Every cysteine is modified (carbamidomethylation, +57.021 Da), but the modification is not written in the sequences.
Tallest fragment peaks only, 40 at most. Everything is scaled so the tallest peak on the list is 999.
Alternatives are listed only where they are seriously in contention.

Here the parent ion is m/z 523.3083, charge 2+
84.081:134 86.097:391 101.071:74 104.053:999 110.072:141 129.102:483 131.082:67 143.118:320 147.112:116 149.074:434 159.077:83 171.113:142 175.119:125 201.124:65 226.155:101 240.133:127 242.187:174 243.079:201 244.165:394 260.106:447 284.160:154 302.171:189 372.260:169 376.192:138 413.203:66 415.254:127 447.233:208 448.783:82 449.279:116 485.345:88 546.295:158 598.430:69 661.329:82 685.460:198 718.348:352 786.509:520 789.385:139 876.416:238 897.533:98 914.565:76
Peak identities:
* 147.112 = y1
* 244.165 = y2
* 372.260 = y3
* 485.345 = y4
* 598.430 = y5
* 685.460 = y6
* 786.509 = y7
* 914.565 = y8
* 260.106 = b2
* 129.102 = y1-18
* 226.155 = y2-18
* 897.533 = y8-17
* 448.783 = y8-18^2
* 243.079 = b2-17
* 201.124 = SL internal
* 242.187 = LK internal
* 284.160 = TSL-18 internal
* 302.171 = TSL internal
* 415.254 = TSLL internal
* 84.081 = immonium K-17
* 86.097 = immonium L/I
* 101.071 = immonium Q
* 104.053 = immonium M
Interpretation: MQTSLLKPK
Est. probability: 0.99
Formula: C46H84N12O13S
Theoretical neutral mass: 1044.6002 Da
Bond coverage: 8 of 8
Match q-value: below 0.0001
Residues whose order the peaks leave open: none

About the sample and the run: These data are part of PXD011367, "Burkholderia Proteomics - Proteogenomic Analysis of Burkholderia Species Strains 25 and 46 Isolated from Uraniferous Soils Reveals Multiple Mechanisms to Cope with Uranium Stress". Taxonomy: Burkholderia sp. H5.7(2011). Peptides were generated by digestion with trypsin. Run on Q Exactive.